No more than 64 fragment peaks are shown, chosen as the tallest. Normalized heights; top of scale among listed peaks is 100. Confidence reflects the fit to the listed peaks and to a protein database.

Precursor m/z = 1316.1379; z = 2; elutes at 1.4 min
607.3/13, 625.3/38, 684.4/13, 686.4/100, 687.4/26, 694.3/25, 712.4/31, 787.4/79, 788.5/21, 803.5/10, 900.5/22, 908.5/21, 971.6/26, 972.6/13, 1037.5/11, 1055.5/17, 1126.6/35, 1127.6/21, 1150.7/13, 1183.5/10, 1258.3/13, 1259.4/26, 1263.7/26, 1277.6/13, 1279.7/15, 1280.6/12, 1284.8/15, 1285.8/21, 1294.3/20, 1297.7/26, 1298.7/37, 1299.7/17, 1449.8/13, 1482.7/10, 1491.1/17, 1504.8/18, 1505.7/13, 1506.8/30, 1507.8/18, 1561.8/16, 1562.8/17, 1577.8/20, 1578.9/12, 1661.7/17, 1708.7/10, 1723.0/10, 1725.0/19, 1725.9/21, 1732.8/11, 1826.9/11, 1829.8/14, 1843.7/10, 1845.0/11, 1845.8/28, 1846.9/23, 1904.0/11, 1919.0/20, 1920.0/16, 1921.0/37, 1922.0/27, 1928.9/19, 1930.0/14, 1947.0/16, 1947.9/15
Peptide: not identified
Observed mass: 2630.261 Da

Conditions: Enzymatic digestion was performed using trypsin. Acquired on LTQ Orbitrap Velos. Low-resolution MS/MS; allow 0.5 m/z on fragment masses.